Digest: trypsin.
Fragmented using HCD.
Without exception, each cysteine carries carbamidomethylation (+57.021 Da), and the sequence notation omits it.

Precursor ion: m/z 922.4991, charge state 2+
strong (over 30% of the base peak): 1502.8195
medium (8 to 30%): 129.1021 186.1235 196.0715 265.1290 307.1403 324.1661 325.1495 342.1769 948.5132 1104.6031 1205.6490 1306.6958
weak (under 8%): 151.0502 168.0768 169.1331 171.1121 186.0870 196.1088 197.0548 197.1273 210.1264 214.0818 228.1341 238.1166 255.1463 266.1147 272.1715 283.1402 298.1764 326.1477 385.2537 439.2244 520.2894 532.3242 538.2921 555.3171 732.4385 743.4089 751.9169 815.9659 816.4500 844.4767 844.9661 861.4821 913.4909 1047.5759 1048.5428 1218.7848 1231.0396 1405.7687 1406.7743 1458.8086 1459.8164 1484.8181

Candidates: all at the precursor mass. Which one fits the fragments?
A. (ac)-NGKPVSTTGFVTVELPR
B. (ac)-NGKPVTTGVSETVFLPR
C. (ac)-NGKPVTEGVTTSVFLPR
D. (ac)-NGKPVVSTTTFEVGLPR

Option B: (ac)-NGKPVTTGVSETVFLPR.

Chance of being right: 99%
Explained peaks:
- int. PV-CO, 169.1331
- a(2), 186.0870
- int. GK, 186.1235
- b(2)-H2O, 196.0715
- b(2)-NH3, 197.0548
- int. PV, 197.1273
- b(2), 214.0818
- y(2)-NH3, 255.1463
- y(2), 272.1715
- int. PVT, 298.1764
- b(3)-H2O, 324.1661
- b(3)-NH3, 325.1495
- b(3), 342.1769
- y(3), 385.2537
- b(4), 439.2244
- b(5)-H2O, 520.2894
- y(4), 532.3242
- b(5), 538.2921
- int. PVTTGV, 555.3171
- y(6), 732.4385
- y(14) 2+, 751.9169
- y(15) 2+, 815.9659
- y(16) 2+, 844.4767
- y(7), 861.4821
- prec-H2O 2+, 913.4909
- y(8), 948.5132
- y(9), 1047.5759
- y(10), 1104.6031
- y(11), 1205.6490
- y(12), 1306.6958
- y(13), 1405.7687
- y(13) iso1, 1406.7743
- y(14)-H2O, 1484.8181
- y(14), 1502.8195